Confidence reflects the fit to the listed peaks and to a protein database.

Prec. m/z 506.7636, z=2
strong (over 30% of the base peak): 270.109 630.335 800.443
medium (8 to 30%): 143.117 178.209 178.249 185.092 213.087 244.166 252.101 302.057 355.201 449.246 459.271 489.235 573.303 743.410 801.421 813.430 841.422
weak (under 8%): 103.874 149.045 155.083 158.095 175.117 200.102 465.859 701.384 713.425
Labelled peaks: 175.117 y1 +R, 459.271 y5, 573.303 y6 +N, 630.335 y7 +G, 743.410 y8 +L, 800.443 y9 +G, 449.246 y10^2 +P, 213.087 b2 +DP, 270.109 b3 +G, 158.095 y1-NH3, 252.101 b3-H2O, 185.092 a2, 155.083 internal PG
Putative peptide: DPGLGNGGLGR
Confidence in the match: confident, 99%
Chemical formula: C41H69N15O15; Monoisotopic mass: 1011.5098 Da; Precursor mass error: +2.9 ppm; Bonds covered: 7 of 10; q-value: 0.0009; Protein: Uncharacterized protein (I4F81_011762, A0ACC3CG76); Residues whose order the peaks leave open: G7-G10

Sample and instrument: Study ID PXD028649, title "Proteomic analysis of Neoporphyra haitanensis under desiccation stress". The sample was sourced from Pyropia haitanensis. Experimental condition: material: thalli; treatment: hydrated (control). Protease: trypsin. These are HCD spectra acquired on Orbitrap Fusion Lumos.